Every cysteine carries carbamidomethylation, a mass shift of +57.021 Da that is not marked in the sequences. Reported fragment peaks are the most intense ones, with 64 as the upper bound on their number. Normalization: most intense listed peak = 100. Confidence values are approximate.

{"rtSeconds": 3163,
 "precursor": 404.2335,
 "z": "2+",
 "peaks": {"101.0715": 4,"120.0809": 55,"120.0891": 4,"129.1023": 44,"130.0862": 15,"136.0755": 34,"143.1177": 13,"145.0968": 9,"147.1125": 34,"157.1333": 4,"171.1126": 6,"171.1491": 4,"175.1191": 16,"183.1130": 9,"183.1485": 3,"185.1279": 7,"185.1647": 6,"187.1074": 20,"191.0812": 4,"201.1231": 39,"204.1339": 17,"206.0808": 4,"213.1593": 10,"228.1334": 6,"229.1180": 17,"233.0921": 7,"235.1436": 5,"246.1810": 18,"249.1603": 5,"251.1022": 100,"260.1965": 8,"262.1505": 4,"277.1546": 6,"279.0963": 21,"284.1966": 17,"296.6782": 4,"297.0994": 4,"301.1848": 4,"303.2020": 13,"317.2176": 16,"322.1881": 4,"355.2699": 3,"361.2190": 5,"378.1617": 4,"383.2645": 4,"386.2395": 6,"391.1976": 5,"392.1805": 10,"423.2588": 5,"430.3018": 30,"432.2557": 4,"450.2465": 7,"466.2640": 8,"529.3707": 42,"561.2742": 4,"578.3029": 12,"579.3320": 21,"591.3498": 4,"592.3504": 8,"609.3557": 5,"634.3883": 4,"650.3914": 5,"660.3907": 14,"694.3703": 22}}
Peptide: DYVLAVK
Confidence: 0.95
Modifications: none; Formula: C38H62N8O11; Theoretical neutral mass: 806.4538 Da; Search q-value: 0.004; Observed mass: 806.452 Da
Ions assigned:
  129.1023 y1-H2O
  130.0862 y1-NH3
  136.0755 imm. Y
  147.1125 y1
  246.1810 y2
  251.1022 a2
  279.0963 b2
  284.1966 VLA internal
  317.2176 y3
  378.1617 b3
  383.2645 VLAV internal
  430.3018 y4
  529.3707 y5

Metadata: The analysed material came from Marchantia polymorpha. Sample conditions: run type: fraction series; material: thallus with rhizoids; pooled conditions: Tak-1, Tak-2, Mpfer-1, Mpmri-1; extract: strong cation exchange fractionation; fraction: SCX fraction 6. For digestion, trypsin was used. These are HCD spectra acquired on Q Exactive Plus.